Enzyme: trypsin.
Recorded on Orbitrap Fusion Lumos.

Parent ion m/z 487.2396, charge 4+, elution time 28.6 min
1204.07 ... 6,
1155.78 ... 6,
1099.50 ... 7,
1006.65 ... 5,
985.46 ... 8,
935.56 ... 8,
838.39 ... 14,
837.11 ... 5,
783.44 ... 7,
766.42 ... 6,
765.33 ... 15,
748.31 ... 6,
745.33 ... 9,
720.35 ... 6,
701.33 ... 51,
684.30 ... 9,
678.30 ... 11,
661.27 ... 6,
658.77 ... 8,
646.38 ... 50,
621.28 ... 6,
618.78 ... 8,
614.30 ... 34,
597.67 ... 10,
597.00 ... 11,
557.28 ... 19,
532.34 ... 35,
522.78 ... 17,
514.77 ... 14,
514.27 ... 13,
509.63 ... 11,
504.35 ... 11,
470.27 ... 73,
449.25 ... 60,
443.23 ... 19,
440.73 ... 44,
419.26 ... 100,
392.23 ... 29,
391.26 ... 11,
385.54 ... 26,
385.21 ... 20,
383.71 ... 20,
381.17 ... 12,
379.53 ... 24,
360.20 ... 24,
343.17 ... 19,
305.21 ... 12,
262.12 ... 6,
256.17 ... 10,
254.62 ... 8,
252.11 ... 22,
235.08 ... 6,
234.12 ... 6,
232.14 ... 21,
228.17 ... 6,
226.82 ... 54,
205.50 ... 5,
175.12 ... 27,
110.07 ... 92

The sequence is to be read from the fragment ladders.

The neutral mass of the precursor (m/z 487.2396, 4+) is 1944.929 Da.

y series read C-terminus first; origin at water plus a proton (19.018):
y1 175.12: +156.10 = R
y2 232.14: +57.02 = G
y3 360.20: +128.06 = Q
y5 621.28: +261.08 = a gap that may be M(+15.99) + N (this step gives no order)
y6 678.30: +57.02 = G
y7 765.33: +87.03 = S
From: last y ion; to: whole peptide (MH+); difference: 1180.61 = a gap (residues unknown)

b ions in order from the N-terminus, measured from a proton (1.007):
b1 419.26: +418.25 = N with the terminal +304.21
b2 532.34: +113.08 = L/I
b3 646.38: +114.04 = N
b4 783.44: +137.06 = H

From b 783.44, y 765.33 and the neutral mass: 398.17 = a gap (residues unknown)

Reading, N- to C-terminus: [TMTpro]-NLNH[398.17 Da]SG[261.08 Da]QGR (unresolved stretches are given as masses). Leu and Ile weigh the same, so both are written L.

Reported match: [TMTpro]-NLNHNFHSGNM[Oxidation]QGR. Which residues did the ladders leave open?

NFH weighs 398.170, for the gap of 398.17.
NM[Oxidation] weighs 261.078, for the gap of 261.08.
Its calculated mass is 1944.930 Da, and the precursor gives 1944.929.

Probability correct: 99%
Fragment ions: 419.26 b1 | 110.07 imm H | 449.25 b5++ | 701.33 y7-CH4SO | 646.38 b3 | 440.73 b5-NH3++ | 532.34 b2 | 614.30 y6-CH4SO | 392.23 b4++ | 175.12 y1 | 360.20 y3 | 252.11 NH internal | 232.14 y2 | 383.71 b4-NH3++ | 443.23 y4-CH4SO | 557.28 y5-CH4SO | 343.17 y3-NH3 | 522.78 b6++ | 765.33 y7 | 838.39 y8-CH4SO | 514.77 b6-NH3++ isotope | 514.27 b6-NH3++ | 305.21 cleaved tag | 678.30 y6 | 391.26 a1 | 504.35 a2 | 985.46 y9-CH4SO | 1099.50 y10-CH4SO | 783.44 b4 | 262.12 NF internal | 621.28 y5 | 661.27 y6-NH3 | 234.12 NF-CO internal | 720.35 b10++ | 766.42 b4-NH3